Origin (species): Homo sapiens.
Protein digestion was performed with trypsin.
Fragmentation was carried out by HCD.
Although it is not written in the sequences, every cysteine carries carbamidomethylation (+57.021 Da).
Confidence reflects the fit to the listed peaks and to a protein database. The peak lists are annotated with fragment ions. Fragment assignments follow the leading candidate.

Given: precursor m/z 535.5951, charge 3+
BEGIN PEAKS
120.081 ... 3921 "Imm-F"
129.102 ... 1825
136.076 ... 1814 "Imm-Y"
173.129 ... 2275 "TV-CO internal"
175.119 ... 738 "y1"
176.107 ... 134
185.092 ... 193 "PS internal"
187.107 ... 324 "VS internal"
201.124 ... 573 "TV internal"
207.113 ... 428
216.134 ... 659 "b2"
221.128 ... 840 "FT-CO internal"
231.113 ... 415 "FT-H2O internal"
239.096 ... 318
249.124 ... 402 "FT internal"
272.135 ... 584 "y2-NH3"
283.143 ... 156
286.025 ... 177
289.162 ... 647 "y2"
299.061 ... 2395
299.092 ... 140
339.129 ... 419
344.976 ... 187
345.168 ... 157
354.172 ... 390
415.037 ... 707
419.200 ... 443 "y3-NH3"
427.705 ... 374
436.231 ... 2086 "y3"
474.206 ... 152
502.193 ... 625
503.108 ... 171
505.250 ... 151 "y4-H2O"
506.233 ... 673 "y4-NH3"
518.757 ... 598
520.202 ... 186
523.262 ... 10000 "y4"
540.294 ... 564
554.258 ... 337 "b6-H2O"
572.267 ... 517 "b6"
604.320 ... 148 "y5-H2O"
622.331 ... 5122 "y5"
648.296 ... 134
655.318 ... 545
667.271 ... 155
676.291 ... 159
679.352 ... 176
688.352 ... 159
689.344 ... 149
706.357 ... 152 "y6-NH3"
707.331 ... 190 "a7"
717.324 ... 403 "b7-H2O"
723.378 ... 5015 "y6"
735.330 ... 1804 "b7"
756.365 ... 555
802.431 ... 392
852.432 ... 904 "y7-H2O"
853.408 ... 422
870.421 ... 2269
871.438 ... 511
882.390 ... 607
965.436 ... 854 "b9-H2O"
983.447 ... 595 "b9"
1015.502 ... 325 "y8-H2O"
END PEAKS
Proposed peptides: {"SKDGPSYFTVSFNR": "almost certain, 98%"}
Mods: none
Molecular formula: C72H105N19O23
Calculated monoisotopic mass: 1603.7631 Da
Mass error: +0.2 ppm
Share of listed intensity explained: 73%
Protein: Serpin A9 (SERPINA9, Q86WD7)
Position in protein: 378-391
Observed mass: 1603.763 Da